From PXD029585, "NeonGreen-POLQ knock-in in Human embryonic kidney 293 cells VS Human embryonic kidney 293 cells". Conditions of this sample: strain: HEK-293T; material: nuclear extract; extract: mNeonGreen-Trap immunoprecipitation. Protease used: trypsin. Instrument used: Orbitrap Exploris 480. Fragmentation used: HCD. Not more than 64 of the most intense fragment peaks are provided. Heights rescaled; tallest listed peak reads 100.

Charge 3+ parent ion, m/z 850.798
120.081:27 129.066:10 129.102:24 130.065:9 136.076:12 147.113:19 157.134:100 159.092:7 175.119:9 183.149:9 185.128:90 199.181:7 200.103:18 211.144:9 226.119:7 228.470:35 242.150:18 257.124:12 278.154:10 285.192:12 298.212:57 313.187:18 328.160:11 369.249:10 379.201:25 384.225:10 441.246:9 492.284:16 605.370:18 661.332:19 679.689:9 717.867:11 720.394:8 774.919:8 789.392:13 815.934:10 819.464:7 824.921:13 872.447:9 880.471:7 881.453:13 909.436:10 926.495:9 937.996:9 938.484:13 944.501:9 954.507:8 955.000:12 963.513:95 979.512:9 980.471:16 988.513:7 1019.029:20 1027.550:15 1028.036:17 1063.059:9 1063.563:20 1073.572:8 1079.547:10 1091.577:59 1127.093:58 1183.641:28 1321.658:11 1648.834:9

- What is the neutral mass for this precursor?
  It is 2549.372 Da, since (m/z − 1.00728) × 3 gives that value.

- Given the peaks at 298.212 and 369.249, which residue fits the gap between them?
  Subtraction gives 71.037, which matches the residue mass of alanine (A) (71.037).

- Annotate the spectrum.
  147.113 y1, 278.154 y2, 379.201 y3, 492.284 y4, 605.370 y5, 720.394 y6, 819.464 y7, 963.513 y16²⁺, 1027.550 y17²⁺, 1063.059 y18²⁺, 1091.577 y19²⁺, 1127.093 y20²⁺, 1183.641 y21²⁺, 185.128 b2, 298.212 b3, 369.249 b4, 129.102 y1-H2O, 954.507 y16-H2O²⁺, 955.000 y16-NH3²⁺, 1019.029 y17-NH3²⁺, 157.134 a2, 129.066 int. AG, 183.149 int. PI-CO, 200.103 int. AQ, 211.144 int. PI, 226.119 int. QP, 242.150 int. LAG, 257.124 int. GAQ, 313.187 int. LAGA, 328.160 int. AGAQ, 1063.563 y18²⁺ M+1

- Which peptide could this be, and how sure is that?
  AILAGAQPIEEMRHTIVDILTMK (prob. 99%)